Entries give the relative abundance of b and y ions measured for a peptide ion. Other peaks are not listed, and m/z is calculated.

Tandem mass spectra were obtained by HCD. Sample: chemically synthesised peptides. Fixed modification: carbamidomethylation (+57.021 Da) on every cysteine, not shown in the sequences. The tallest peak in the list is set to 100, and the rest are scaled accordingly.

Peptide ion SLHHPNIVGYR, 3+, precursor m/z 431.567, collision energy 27
175.119/11 y1,
201.123/13 b2,
238.124/1 b4++,
247.640/4 y4++,
286.651/2 b5++,
338.182/35 y2,
343.672/54 b6++,
395.204/100 y3,
400.214/22 b7++,
409.730/34 y7++,
449.748/2 b8++,
475.241/31 b4,
478.259/22 y8++,
494.272/84 y4,
546.789/39 y9++,
572.294/1 b5,
603.331/9 y10++,
607.356/29 y5,
686.337/18 b6,
721.399/18 y6,
799.421/9 b7,
818.452/50 y7,
955.511/3 y8

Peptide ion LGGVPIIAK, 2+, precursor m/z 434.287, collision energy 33
147.113/72 y1,
171.113/28 b2,
218.150/22 y2,
228.134/52 b3,
271.189/6 y5++,
327.203/10 b4,
331.234/39 y3,
424.255/17 b5,
537.340/14 b6,
541.371/100 y5,
697.461/21 y7,
754.482/88 y8

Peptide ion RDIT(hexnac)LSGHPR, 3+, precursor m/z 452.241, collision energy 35
175.119/73 y1,
205.119/7 y3++,
233.630/3 y4++,
272.135/60 b2,
272.172/100 y2,
277.146/10 y5++,
333.688/2 y6++,
385.219/25 b3,
409.231/17 y3,
466.252/34 y4,
553.284/84 y5,
666.368/30 y6

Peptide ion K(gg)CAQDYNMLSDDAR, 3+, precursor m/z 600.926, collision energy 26
175.119/2 y1,
246.156/15 y2,
301.639/1 b4++,
338.667/3 y6++,
359.153/2 b5++,
361.183/6 y3,
403.176/4 b2,
404.187/2 y7++,
440.685/2 b6++,
474.213/3 b3,
476.210/10 y4,
497.706/13 b7++,
563.242/100 y5,
602.271/3 b4,
619.768/1 b9++,
676.326/55 y6,
717.298/20 b5,
807.367/21 y7,
880.362/12 b6,
921.409/13 y8,
994.405/26 b7,
1125.445/13 b8

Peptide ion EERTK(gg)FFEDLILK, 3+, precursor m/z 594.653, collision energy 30
147.113/30 y1,
259.092/2 b2,
260.197/35 y2,
373.281/11 y3,
379.693/7 b5++,
415.194/6 b3,
453.227/12 b6++,
486.365/16 y4,
516.241/9 b4,
526.762/4 b7++,
591.283/3 b8++,
601.392/39 y5,
633.858/4 y9++,
648.796/8 b9++,
705.338/10 b10++,
730.435/88 y6,
758.379/24 b5,
761.880/3 b11++,
762.433/21 y11++,
826.954/11 y12++,
877.503/100 y7,
905.448/14 b6,
1024.571/44 y8,
1052.516/2 b7

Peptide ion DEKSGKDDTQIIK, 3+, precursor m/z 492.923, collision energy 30
147.113/97 y1,
245.077/23 b2,
260.197/33 y2,
373.281/10 y3,
380.677/14 b7++,
438.191/15 b8++,
460.204/5 b4,
480.772/8 y8++,
488.715/6 b9++,
501.340/9 y4,
509.282/13 y9++,
602.387/29 y5,
609.286/28 b11++,
616.846/100 y11++,
645.320/12 b6,
665.828/7 b12++,
681.367/18 y12++,
717.414/20 y6,
832.441/35 y7,
1104.480/8 b10,
1217.564/9 b11

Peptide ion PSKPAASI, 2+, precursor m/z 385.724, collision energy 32
132.102/100 y1,
185.092/14 b2,
219.134/58 y2,
276.661/7 b6++,
313.187/30 b3,
410.240/10 b4,
458.261/27 y5,
552.314/30 b6,
586.356/5 y6,
639.346/53 b7,
673.388/25 y7

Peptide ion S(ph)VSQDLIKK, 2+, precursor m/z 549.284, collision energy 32
147.113/74 y1,
267.074/11 b2,
275.208/65 y2,
388.292/16 y3,
416.250/34 y7++,
465.785/7 y8++,
501.376/22 y4,
597.192/4 b5,
616.403/36 y5,
744.461/24 y6,
831.493/100 y7

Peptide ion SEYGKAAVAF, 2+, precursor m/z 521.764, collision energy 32
166.086/100 y1,
217.082/49 b2,
237.123/39 y2,
354.172/2 b7++,
380.145/4 b3,
437.167/2 b4,
565.262/4 b5,
606.361/2 y6,
636.299/12 b6,
663.382/15 y7,
707.336/31 b7,
806.404/25 b8,
826.446/29 y8,
877.441/13 b9

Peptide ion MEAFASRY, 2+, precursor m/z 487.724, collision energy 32
182.081/6 y1,
261.090/45 b2,
322.164/2 y5++,
332.127/16 b3,
338.182/2 y2,
425.214/12 y3,
496.251/33 y4,
643.320/40 y5,
714.357/100 y6,
843.400/35 y7